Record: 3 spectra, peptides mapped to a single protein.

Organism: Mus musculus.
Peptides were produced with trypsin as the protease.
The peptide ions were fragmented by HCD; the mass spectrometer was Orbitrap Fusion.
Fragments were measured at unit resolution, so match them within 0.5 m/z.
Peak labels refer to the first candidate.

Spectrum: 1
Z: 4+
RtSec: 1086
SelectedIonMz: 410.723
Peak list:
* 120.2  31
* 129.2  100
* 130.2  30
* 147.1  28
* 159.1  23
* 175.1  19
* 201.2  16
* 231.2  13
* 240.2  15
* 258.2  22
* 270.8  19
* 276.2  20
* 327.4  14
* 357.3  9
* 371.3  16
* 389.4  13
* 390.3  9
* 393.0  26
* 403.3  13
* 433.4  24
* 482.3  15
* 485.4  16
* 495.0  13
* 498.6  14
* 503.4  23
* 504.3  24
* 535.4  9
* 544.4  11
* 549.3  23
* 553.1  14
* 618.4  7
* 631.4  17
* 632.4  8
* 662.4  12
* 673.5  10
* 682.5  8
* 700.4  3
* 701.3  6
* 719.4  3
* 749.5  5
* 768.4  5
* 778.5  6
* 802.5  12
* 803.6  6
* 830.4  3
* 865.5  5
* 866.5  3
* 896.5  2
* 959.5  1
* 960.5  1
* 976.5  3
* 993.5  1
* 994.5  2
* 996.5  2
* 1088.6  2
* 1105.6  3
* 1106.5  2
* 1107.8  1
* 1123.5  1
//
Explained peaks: 120.2 is F immonium, 129.2 is y1-H2O, 147.1 is y1, 258.2 is y2-H2O, 276.2 is y2, 371.3 is b3, 389.4 is y3, 433.4 is y7²⁺, 485.4 is y4-H2O, 503.4 is y4, 618.4 is a5, 631.4 is y5, 632.4 is y5 13C, 778.5 is y6, 865.5 is y7, 866.5 is y7 13C, 976.5 is y8-H2O, 994.5 is y8, 1105.6 is y9-NH3, 1106.5 is y9-NH3 13C
Leading candidate: LKEFQESFKNIEK
Match probability: 0.99
Next best: -

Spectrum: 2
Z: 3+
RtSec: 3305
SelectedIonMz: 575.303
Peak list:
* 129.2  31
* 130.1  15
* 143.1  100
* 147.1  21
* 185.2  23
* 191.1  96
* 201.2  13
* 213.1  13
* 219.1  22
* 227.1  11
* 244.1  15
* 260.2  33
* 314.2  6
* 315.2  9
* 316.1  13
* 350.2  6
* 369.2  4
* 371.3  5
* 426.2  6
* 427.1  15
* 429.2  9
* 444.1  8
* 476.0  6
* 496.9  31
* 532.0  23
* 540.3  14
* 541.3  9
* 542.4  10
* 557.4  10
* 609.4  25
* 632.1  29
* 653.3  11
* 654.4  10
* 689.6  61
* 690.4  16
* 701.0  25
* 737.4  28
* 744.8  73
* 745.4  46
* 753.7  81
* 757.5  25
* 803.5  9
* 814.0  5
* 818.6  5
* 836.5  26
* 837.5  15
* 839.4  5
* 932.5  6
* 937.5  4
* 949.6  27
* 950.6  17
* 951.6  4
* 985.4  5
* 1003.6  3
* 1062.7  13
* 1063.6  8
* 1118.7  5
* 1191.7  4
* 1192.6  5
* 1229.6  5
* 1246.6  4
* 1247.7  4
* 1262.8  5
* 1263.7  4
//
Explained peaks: 129.2 is y1-H2O, 147.1 is y1, 191.1 is a2, 201.2 is b2-H2O, 219.1 is b2, 260.2 is y2, 369.2 is y6²⁺, 371.3 is y3-H2O, 444.1 is b4-H2O, 532.0 is y9²⁺, 609.4 is y5, 632.1 is y11²⁺, 689.6 is y12²⁺, 737.4 is y6, 753.7 is y13²⁺, 836.5 is y7, 837.5 is y7 13C, 932.5 is y8-NH3, 949.6 is y8, 950.6 is y8 13C, 1062.7 is y9, 1063.6 is y9 13C, 1191.7 is y10, 1262.8 is y11, 1263.7 is y11 13C
Leading candidate: SMQDAELLVKGYEIK
Match probability: 0.99
Next best: -

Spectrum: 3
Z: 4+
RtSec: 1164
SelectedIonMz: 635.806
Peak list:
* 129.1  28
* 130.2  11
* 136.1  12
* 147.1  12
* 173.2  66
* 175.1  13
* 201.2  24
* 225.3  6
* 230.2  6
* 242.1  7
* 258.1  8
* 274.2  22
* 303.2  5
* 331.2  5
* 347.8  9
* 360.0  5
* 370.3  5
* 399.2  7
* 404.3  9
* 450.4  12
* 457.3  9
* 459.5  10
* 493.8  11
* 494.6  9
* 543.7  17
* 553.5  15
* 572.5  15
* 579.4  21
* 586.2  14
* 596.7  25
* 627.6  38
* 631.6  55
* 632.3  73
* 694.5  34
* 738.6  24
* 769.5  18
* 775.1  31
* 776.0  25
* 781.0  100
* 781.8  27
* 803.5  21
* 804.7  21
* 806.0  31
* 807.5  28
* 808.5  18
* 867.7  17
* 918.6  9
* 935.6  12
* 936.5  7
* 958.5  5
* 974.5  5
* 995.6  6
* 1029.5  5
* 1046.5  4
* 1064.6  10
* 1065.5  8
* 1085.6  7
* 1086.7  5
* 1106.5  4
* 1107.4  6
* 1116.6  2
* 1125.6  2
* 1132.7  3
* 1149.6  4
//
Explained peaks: 129.1 is y1-H2O, 147.1 is y1, 173.2 is a2, 201.2 is b2, 303.2 is y2, 347.8 is y5²⁺, 404.3 is y6²⁺, 450.4 is y3, 493.8 is b8²⁺, 579.4 is y4, 631.6 is p-H2O⁴⁺, 694.5 is y5, 781.0 is y19³⁺, 803.5 is b14²⁺, 807.5 is y6, 808.5 is y6 13C, 867.7 is b15²⁺, 918.6 is y7-NH3, 935.6 is y7, 936.5 is y7 13C, 958.5 is a8, 1064.6 is y8, 1065.5 is y8 13C, 1106.5 is y18²⁺
Leading candidate: TVQEREKDASTCQEQLDEFRK
Match probability: 0.99
Next best: -

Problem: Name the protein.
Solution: Microtubule-actin cross-linking factor 1, isoforms 1/2/3/4 (Macf1, Q9QXZ0).